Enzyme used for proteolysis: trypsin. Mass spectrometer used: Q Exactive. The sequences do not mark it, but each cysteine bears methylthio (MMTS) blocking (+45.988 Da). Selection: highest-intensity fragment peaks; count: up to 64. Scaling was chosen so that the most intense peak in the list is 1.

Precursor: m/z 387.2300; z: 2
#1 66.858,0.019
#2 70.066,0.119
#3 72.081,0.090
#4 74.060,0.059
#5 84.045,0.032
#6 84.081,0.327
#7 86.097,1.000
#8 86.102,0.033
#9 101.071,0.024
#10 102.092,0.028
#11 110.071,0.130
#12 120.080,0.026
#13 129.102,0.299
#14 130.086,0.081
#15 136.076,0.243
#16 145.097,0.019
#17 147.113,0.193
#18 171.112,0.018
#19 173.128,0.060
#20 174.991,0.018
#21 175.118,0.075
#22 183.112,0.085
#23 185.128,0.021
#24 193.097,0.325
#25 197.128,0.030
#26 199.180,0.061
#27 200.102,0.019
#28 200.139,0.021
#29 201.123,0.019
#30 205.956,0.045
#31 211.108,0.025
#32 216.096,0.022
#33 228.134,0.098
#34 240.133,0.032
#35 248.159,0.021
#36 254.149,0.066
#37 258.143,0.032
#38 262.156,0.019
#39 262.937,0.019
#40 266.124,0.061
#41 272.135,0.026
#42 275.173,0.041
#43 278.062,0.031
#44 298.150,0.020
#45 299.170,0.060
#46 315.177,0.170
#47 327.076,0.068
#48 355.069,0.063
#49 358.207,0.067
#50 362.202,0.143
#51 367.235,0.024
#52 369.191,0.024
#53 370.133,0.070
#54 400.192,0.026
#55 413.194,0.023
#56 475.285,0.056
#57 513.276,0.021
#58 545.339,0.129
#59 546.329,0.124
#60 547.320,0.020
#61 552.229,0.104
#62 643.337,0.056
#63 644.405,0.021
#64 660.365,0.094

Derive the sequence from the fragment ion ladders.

The neutral mass is 772.445 Da for the 2+ precursor at m/z 387.2300.

Series: y; read from: C-terminus; start: water plus a proton (19.018):
y1 147.113: +128.095 = K
y2 275.173: +128.060 = Q
y3 362.202: +87.029 = S
y4 475.285: +113.083 = L/I
y5 546.329: +71.044 = A
y6 660.365: +114.036 = N
Last y ion to MH+: 113.09 = L/I

The b ladder begins at 1.007 (a proton) and is read from the N-terminus:
b2 228.134: +227.127 = maybe A + R, or L/I + N, or Q + V; order not shown
b3 299.170: +71.036 = A

Answer: the peptide is LNALSQK, with calculated mass 772.444 Da. The mass differences alone cannot distinguish L from I.

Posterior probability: 99%
Annotated peaks: imm. L/I (86.097); imm. K-NH3 (84.081); y1-H2O (129.102); y1 (147.113); y3 (362.202); y5 (546.329); b2 (228.134); y6 (660.365); y1-NH3 (130.086); b3 (299.170); y6-NH3 (643.337); y4 (475.285); y2 (275.173); y2-NH3 (258.143); imm. Q-NH3 (84.045); b2-NH3 (211.108); imm. Q (101.071); a2 (200.139)